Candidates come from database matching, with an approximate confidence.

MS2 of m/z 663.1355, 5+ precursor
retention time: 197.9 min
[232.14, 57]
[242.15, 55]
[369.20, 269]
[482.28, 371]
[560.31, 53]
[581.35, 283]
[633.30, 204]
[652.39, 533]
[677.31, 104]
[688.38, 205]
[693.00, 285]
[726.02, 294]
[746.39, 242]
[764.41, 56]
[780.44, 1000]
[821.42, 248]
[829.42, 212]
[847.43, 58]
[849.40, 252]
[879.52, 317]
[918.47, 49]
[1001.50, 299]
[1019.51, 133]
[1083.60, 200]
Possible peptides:
1) EIAEHALTATVVASEHEDLC(+57.02)QQVQAVLHGR	probable
PTMs: carbamidomethylation on C20
Calculated monoisotopic mass: 3310.6364 Da
Mass error: +1.4 ppm
Intensity explained: 79%
Bond coverage: 9 of 29
Protein match: Glycerol-3-phosphate dehydrogenase [NAD(P)+] (gpsA, Q88FC9)
Neutral mass: 3310.641 Da
Order taken from the database: E1-V11, A13-Q22, G29-R30
Assigned peaks:
y2	232.14
y3	369.20
y4	482.28
y5	581.35
y6	652.39
y7	780.44
y8	879.52
y18+++	693.00
y19+++	726.02
b6-H2O	633.30
b7-H2O	746.39
b8-H2O	847.43
b9-H2O	918.47
b10-H2O	1019.51
b14-H2O++	688.38
b16-H2O++	821.42

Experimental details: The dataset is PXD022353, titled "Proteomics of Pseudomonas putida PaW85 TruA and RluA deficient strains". The material is from Pseudomonas putida KT2440. Sample details: strain: PaW85 (KT2440 isogenic); material: whole cells; genotype: wild type; medium: M9 glucose + casamino acids; time: mid-log phase. Proteins were cut into peptides with trypsin. Which instrument? LTQ Orbitrap XL.